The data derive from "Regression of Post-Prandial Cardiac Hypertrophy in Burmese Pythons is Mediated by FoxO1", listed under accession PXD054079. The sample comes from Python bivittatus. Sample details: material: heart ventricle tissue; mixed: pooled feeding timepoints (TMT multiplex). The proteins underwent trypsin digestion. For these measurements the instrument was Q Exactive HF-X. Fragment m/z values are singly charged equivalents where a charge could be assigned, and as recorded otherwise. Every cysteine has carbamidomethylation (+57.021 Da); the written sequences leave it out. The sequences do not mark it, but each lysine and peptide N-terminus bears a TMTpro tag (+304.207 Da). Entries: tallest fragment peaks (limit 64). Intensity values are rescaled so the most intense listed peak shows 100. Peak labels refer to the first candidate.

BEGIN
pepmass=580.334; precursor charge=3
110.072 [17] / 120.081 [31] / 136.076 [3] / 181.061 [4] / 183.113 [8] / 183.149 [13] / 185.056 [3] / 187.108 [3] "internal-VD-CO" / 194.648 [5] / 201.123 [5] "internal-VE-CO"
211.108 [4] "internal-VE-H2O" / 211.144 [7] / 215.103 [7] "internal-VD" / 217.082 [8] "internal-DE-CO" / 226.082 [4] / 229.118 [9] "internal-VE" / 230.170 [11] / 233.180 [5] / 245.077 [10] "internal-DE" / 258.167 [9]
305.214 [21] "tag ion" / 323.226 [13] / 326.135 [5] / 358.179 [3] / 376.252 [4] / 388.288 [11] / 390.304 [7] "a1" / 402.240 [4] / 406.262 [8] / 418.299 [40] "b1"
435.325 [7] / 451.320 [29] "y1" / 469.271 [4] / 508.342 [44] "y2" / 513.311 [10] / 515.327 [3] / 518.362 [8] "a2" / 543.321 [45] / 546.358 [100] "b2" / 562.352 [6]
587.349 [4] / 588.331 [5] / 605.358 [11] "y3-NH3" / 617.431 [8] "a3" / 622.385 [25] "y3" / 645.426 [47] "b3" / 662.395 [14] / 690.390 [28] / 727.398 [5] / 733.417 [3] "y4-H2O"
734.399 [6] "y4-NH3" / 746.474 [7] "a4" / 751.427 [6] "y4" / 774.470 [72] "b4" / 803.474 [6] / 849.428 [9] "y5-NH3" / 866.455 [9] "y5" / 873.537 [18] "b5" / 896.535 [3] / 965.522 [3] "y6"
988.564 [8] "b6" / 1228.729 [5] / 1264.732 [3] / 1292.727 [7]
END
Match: LQVEVDENGK - 99%
Mods: only the fixed ones; Theoretical neutral mass: 1737.9758 Da; Bonds covered: 9 of 9; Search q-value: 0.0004; Protein: Iron-sulfur cluster assembly enzyme ISCU (ISCU, A0A9F2R1R6)